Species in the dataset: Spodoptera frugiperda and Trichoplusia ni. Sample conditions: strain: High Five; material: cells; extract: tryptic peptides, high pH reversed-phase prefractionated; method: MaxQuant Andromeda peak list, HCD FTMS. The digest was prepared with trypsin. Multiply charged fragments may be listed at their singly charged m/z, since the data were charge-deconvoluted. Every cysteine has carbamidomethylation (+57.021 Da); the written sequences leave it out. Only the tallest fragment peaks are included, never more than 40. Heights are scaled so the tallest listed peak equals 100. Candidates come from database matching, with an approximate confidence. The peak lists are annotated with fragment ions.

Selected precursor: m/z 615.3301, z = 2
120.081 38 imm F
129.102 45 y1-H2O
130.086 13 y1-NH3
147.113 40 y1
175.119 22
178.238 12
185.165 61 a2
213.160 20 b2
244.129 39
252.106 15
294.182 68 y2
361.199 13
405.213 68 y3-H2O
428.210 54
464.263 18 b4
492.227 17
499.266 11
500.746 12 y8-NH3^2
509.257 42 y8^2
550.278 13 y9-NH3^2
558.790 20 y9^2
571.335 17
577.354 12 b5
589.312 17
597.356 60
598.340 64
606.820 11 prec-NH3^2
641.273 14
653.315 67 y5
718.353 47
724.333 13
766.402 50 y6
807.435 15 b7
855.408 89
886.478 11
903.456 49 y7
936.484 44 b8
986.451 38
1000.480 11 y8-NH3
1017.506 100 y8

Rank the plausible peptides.
LVNHLTEEFK - 99%

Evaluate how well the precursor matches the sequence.
By calculation the m/z is 615.3299, which means an error of +0.4 ppm.